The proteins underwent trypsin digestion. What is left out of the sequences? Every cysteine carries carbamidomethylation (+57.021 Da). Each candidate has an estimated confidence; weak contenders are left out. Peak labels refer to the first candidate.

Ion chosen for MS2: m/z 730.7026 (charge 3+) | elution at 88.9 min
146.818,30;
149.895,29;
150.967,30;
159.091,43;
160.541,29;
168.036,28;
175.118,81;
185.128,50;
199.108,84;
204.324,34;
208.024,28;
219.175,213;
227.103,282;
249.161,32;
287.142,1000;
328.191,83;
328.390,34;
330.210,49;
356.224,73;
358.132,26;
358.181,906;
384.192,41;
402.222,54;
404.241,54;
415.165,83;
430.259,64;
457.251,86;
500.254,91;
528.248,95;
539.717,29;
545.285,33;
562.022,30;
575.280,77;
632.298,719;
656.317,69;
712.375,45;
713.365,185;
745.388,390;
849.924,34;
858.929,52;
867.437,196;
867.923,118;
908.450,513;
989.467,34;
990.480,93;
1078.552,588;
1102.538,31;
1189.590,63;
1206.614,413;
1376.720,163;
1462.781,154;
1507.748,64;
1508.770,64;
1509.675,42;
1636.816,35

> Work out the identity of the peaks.
y1 175.118 | int LA 185.128 | int PE-CO 199.108 | int PE 227.103 | b2 287.142 | b3 358.181 | y3-NH3 384.192 | int PEMG 415.165 | b4 457.251 | int PEMGL 528.248 | y5 575.280 | y6 632.298 | y7 745.388 | y16-NH3^2+ 858.929 | y16^2+ 867.437 | y8 908.450 | y10 1078.552 | y11-NH3 1189.590 | y11 1206.614 | y13 1376.720 | y14 1507.748 | y15 1636.816

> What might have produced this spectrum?
(+42.01)-MLAVPEMGLQGLYIGSSPER
How sure: 99%
Competing matches: nothing close

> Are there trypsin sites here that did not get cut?
None present.

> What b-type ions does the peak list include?
b2, b3 and b4.